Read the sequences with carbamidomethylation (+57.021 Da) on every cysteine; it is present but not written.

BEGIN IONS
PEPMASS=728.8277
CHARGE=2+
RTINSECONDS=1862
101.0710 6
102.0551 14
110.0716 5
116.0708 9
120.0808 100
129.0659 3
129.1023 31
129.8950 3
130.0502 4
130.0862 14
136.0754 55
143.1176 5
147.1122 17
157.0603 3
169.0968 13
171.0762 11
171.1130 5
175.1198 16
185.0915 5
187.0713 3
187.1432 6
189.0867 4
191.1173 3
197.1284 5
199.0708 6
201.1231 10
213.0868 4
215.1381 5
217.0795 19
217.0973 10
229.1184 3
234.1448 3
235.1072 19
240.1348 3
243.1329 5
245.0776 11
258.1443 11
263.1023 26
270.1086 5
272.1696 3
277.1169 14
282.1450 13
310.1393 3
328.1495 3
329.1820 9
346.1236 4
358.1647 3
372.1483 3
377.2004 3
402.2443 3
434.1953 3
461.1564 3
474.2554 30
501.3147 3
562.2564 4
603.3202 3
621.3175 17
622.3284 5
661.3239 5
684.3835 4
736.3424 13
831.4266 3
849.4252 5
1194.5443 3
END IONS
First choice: FDTDELN[Deamidated]FPTEK (confidence 0.99)
Modified residues: deamidation on N7
Measured neutral mass: 1455.641 Da
Explained peaks:
mz,ion
102.0551,imm(E)
120.0808,imm(F)
129.1023,y1-H2O
130.0862,y1-NH3
147.1122,y1
189.0867,internal-DT-CO
199.0708,internal-DT-H2O
201.1231,internal-LN[Deamidated]-CO
215.1381,internal-EL-CO
217.0795,internal-DT
229.1184,internal-LN[Deamidated]
235.1072,a2
243.1329,internal-EL
258.1443,y2-H2O
263.1023,b2
310.1393,internal-PTE-H2O
328.1495,internal-PTE
346.1236,internal-TDE
377.2004,y3
461.1564,b4-H2O
474.2554,y4
603.3202,y5-H2O
621.3175,y5
736.3424,y6
831.4266,y7-H2O
849.4252,y7
1194.5443,y10

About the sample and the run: The material is from Homo sapiens. Conditions of this sample: run type: fraction series; material: post-mortem brain tissue; clinical group: dementia; fraction: ERLIC fraction 14. Enzyme: trypsin. Method used for fragmentation: HCD.